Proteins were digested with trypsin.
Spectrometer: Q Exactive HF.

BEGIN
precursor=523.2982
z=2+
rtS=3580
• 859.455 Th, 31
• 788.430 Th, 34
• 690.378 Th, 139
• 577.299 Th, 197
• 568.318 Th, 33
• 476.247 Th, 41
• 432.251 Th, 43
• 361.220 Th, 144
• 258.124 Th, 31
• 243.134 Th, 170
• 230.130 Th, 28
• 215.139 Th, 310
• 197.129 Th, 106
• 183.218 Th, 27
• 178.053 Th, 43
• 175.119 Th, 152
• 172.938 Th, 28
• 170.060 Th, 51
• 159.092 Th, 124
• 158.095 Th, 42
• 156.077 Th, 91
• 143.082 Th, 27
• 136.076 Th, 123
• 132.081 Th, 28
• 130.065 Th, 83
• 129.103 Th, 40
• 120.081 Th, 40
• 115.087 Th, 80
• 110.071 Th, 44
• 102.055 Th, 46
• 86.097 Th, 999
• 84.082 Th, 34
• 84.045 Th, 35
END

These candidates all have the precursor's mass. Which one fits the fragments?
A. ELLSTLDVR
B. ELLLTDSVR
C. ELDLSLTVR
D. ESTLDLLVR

B. Count the b and y ions that match: 3 for A, 6 for B, 2 for C and 1 for D.

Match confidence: 99%
What each peak is: 86.097 L/I immonium, 215.139 a2, 577.299 y5, 243.134 b2, 175.119 y1, 361.220 y3, 690.378 y6, 102.055 a1, 158.095 y1-NH3, 476.247 y4, 84.045 E-H2O immonium